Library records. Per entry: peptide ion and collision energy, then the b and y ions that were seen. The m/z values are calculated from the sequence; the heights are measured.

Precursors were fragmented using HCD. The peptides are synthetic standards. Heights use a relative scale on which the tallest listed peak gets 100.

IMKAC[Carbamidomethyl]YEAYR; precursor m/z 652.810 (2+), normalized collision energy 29
175.119 : 8 (y1),
245.132 : 7 (b2),
409.219 : 11 (y3),
444.264 : 11 (b4),
448.704 : 3 (b7^2),
530.748 : 100 (y8^2),
538.262 : 3 (y4),
596.268 : 50 (y9^2),
701.325 : 14 (y5),
861.356 : 42 (y6),
896.400 : 2 (b7),
932.393 : 95 (y7),
1060.488 : 48 (y8),
1191.529 : 6 (y9)

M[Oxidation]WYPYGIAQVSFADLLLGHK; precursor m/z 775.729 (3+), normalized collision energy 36
147.113 : 9 (y1),
284.172 : 36 (y2),
334.122 : 92 (b2),
341.193 : 61 (y3),
454.277 : 55 (y4),
497.185 : 100 (b3),
567.361 : 31 (y5),
680.445 : 37 (y6),
795.472 : 26 (y7),
814.323 : 52 (b6),
866.509 : 36 (y8),
927.407 : 21 (b7),
998.444 : 9 (b8),
1013.578 : 30 (y9),
1100.610 : 74 (y10),
1126.503 : 3 (b9),
1199.678 : 27 (y11),
1327.737 : 8 (y12),
1398.774 : 17 (y13),
1568.880 : 2 (y15)

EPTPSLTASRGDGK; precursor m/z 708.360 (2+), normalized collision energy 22
147.113 : 11 (y1),
204.134 : 58 (y2),
227.103 : 10 (b2),
328.150 : 20 (b3),
532.284 : 9 (y5),
544.788 : 90 (y11^2),
595.312 : 65 (y12^2),
619.316 : 12 (y6),
643.839 : 89 (y13^2),
690.353 : 100 (y7),
791.401 : 41 (y8),
904.485 : 12 (y9),
1088.569 : 68 (y11),
1189.617 : 11 (y12),
1212.585 : 22 (b12)

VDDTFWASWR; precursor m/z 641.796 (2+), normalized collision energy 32
175.119 : 25 (y1),
215.103 : 29 (b2),
330.130 : 19 (b3),
361.198 : 13 (y2),
431.177 : 14 (b4),
448.230 : 33 (y3),
519.267 : 56 (y4),
578.246 : 3 (b5),
705.347 : 100 (y5),
764.325 : 2 (b6),
835.362 : 3 (b7),
852.415 : 57 (y6),
953.463 : 31 (y7),
1068.490 : 50 (y8),
1183.517 : 42 (y9)

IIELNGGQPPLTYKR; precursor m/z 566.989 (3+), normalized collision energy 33
175.119 : 11 (y1),
227.175 : 35 (b2),
284.166 : 1 (y4^2),
303.214 : 3 (y2),
356.218 : 18 (b3),
389.235 : 9 (y6^2),
437.761 : 63 (y7^2),
466.277 : 5 (y3),
469.302 : 2 (b4),
501.790 : 1 (y8^2),
530.301 : 2 (y9^2),
558.812 : 8 (y10^2),
567.325 : 20 (y4),
583.345 : 1 (b5),
615.833 : 11 (y11^2),
640.366 : 1 (b6),
672.375 : 9 (y12^2),
680.409 : 5 (y5),
697.388 : 1 (b7),
736.896 : 13 (y13^2),
777.462 : 26 (y6),
793.438 : 3 (y14^2),
825.446 : 1 (b8),
874.515 : 100 (y7),
1002.573 : 3 (y8),
1059.595 : 4 (y9),
1116.616 : 7 (y10),
1230.659 : 3 (y11),
1343.743 : 1 (y12)

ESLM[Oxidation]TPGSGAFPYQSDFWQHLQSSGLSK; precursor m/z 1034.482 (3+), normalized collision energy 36
147.113 : 18 (y1),
217.082 : 30 (b2),
234.145 : 62 (y2),
330.166 : 38 (b3),
347.229 : 10 (y3),
404.250 : 13 (y4),
477.201 : 27 (b4),
491.282 : 33 (y5),
578.314 : 76 (y6),
706.373 : 52 (y7),
819.457 : 53 (y8),
956.516 : 100 (y9),
1004.482 : 33 (y17^2),
1084.575 : 18 (y10),
1270.654 : 17 (y11),
1417.722 : 15 (y12),
1619.781 : 15 (y14)

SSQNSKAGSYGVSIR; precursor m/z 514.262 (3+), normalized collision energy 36
175.071 : 17 (b2),
175.119 : 19 (y1),
288.203 : 5 (y2),
303.130 : 2 (b3),
347.698 : 1 (y6^2),
375.235 : 53 (y3),
417.173 : 2 (b4),
474.303 : 19 (y4),
504.205 : 3 (b5),
519.291 : 9 (y10^2),
531.325 : 100 (y5),
562.807 : 8 (y11^2),
619.828 : 10 (y12^2),
683.857 : 2 (y13^2),
694.388 : 25 (y6),
703.337 : 1 (b7),
727.373 : 1 (y14^2),
760.358 : 3 (b8),
781.420 : 14 (y7),
838.442 : 61 (y8),
847.390 : 2 (b9),
909.479 : 76 (y9),
1037.574 : 7 (y10),
1124.606 : 5 (y11)

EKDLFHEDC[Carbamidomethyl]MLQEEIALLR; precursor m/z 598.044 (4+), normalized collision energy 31
175.119 : 15 (y1),
201.147 : 1 (y3^2),
288.203 : 17 (y2),
293.208 : 3 (y5^2),
373.172 : 2 (b3),
401.287 : 30 (y3),
472.324 : 100 (y4),
486.256 : 1 (b4),
507.730 : 3 (b8^2),
559.241 : 1 (b13^3),
585.408 : 63 (y5),
587.745 : 31 (b9^2),
653.266 : 43 (b10^2),
709.808 : 28 (b11^2),
714.451 : 37 (y6),
770.383 : 3 (b6),
773.837 : 22 (b12^2),
838.358 : 17 (b13^2),
843.493 : 46 (y7),
902.879 : 10 (b14^2),
971.552 : 11 (y8),
1014.453 : 2 (b8),
1174.483 : 3 (b9),
1305.524 : 5 (b10),
1418.608 : 6 (b11)

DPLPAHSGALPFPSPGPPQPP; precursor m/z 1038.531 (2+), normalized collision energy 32
116.071 : 13 (y1),
213.123 : 100 (y2),
535.287 : 40 (y5),
689.362 : 31 (y7),
846.410 : 16 (b9),
873.446 : 11 (y9),
959.495 : 40 (b10),
1117.568 : 14 (y11),
1203.616 : 17 (b12),
1387.700 : 10 (b14),
1541.775 : 8 (b16)

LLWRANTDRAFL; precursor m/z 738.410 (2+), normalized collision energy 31
132.102 : 2 (y1),
227.175 : 5 (b2),
279.170 : 8 (y2),
506.309 : 25 (y4),
563.809 : 20 (b9^2),
569.356 : 4 (b4),
599.328 : 3 (b10^2),
625.325 : 4 (y10^2),
672.862 : 5 (b11^2),
681.867 : 100 (y11^2),
722.383 : 4 (y6),
836.426 : 7 (y7),
907.463 : 25 (y8),
970.510 : 30 (b8)

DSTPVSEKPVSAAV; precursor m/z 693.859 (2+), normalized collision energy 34
118.086 : 49 (y1),
189.123 : 100 (y2),
203.066 : 17 (b2),
260.160 : 7 (y3),
304.114 : 7 (b3),
347.193 : 10 (y4),
401.167 : 6 (b4),
444.245 : 4 (y9^2),
446.261 : 5 (y5),
500.235 : 11 (b5),
542.306 : 67 (y11^2),
543.314 : 66 (y6),
564.283 : 3 (b11^2),
592.830 : 9 (y12^2),
599.801 : 2 (b12^2),
671.409 : 31 (y7),
716.310 : 5 (b7),
800.451 : 14 (y8),
887.483 : 96 (y9),
941.457 : 3 (b9),
986.552 : 24 (y10),
1040.526 : 4 (b10),
1083.604 : 60 (y11),
1198.595 : 7 (b12),
1269.632 : 3 (b13)

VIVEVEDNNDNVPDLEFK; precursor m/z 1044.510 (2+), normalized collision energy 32
147.113 : 4 (y1),
213.160 : 40 (b2),
294.181 : 16 (y2),
312.228 : 13 (b3),
423.224 : 7 (y3),
441.271 : 22 (b4),
536.308 : 14 (y4),
540.339 : 5 (b5),
651.335 : 4 (y5),
669.382 : 2 (b6),
748.388 : 100 (y6),
784.409 : 1 (b7),
847.456 : 7 (y7),
898.452 : 1 (b8),
961.499 : 6 (y8),
1076.526 : 5 (y9),
1190.569 : 4 (y10),
1241.564 : 1 (b11),
1304.612 : 5 (y11),
1340.633 : 3 (b12),
1419.639 : 7 (y12),
1548.681 : 8 (y13),
1647.750 : 4 (y14),
1776.792 : 2 (y15),
1875.861 : 1 (y16)

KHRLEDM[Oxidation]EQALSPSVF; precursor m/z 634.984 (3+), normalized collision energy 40
166.086 : 100 (y1),
265.155 : 8 (y2),
422.262 : 4 (b3),
463.729 : 5 (b7^2),
528.251 : 14 (b8^2),
592.280 : 29 (b9^2),
627.798 : 41 (b10^2),
684.340 : 14 (b11^2),
727.856 : 9 (b12^2),
779.416 : 12 (b6),
1055.494 : 6 (b8)